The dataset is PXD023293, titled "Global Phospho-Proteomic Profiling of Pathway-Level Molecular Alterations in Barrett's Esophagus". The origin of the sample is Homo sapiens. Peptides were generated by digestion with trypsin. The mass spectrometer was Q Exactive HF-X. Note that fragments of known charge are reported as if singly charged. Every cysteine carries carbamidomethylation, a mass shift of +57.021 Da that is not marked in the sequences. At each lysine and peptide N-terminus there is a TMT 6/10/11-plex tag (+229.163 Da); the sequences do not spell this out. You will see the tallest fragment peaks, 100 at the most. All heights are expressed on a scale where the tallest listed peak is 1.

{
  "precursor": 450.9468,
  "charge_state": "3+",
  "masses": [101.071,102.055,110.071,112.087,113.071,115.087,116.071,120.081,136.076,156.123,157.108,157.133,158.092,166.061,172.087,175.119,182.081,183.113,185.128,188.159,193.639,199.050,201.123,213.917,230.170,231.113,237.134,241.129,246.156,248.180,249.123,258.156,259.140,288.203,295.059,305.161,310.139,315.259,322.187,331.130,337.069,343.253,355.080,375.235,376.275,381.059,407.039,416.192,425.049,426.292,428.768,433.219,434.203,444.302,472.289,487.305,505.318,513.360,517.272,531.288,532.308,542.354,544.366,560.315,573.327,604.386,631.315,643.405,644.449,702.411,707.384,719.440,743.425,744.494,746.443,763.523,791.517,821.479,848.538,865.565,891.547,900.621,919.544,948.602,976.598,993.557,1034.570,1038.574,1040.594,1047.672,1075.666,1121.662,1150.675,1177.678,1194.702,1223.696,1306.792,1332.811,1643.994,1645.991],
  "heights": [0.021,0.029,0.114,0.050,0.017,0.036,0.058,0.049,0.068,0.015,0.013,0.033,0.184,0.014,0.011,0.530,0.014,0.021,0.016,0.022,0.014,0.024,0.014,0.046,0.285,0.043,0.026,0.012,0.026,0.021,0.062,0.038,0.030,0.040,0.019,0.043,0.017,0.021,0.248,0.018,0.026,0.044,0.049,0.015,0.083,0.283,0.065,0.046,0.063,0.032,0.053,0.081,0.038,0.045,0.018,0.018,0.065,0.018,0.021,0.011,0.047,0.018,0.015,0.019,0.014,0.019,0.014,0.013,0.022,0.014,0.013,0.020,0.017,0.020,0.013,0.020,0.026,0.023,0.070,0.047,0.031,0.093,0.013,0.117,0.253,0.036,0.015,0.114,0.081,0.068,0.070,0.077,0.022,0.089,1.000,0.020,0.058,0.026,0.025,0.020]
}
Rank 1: GKFGQVTR, very high
Chemical formula: C55[13C]8H105N15[15N]2O15
Theoretical neutral mass: 1349.8185 Da
Mass error: +0.0 ppm
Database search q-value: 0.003
Source protein: Laminin subunit alpha-4 (LAMA4, Q16363)
Protein positions: 1067-1074
Protein's organism: Homo sapiens
Observed mass: 1349.819 Da
Stretches of unproven order: G1-K2
Peak labels: 101.071 Q immonium, 112.087 R-NH3 immonium, 120.081 F immonium, 157.108 y1-H2O, 158.092 y1-NH3, 175.119 y1, 230.170 cleaved tag, 258.156 y2-H2O, 259.140 y2-NH3, 375.235 y3, 560.315 y5, 644.449 b2, 707.384 y6, 763.523 a3, 791.517 b3, 848.538 b4, 948.602 a5, 976.598 b5, 1047.672 a6, 1075.666 b6